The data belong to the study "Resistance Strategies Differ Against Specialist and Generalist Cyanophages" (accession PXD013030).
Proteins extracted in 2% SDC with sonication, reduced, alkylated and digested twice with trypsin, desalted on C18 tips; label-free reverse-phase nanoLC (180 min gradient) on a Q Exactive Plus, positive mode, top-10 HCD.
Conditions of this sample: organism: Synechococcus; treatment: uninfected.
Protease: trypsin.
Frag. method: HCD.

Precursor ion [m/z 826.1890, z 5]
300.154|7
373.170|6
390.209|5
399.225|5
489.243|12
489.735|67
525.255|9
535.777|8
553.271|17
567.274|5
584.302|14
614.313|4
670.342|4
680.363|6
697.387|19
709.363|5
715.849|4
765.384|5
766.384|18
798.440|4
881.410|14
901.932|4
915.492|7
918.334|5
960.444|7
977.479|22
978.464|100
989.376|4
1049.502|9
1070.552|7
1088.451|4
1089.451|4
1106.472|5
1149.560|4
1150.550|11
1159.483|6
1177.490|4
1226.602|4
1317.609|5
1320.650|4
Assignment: LDAVNAITSNASC[+57.0215]IVSDAVAGIC[+57.0215]C[+57.0215]ENTGLTAPN[+0.9840]GGVYTNR [90%]
Mods: carbamidomethylation on C13, carbamidomethylation on C23, carbamidomethylation on C24 and deamidation on N33
Formula: C169H276N50O64S3
Monoisotopic mass: 4125.9042 Da
Bond coverage: 16 of 39
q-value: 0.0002
Fragment annotation:
300.154,b3
373.170,int VSDA
390.209,y3
399.225,b4
489.735,y9(2+)
525.255,y10(2+)
553.271,y4
567.274,b6-NH3
584.302,b6
680.363,b7-NH3
697.387,b7
709.363,y6
766.384,y7
798.440,b8
881.410,y8
960.444,y9-H2O
978.464,y9
1049.502,y10
1070.552,b11
1150.550,y11
1317.609,b13
1320.650,y13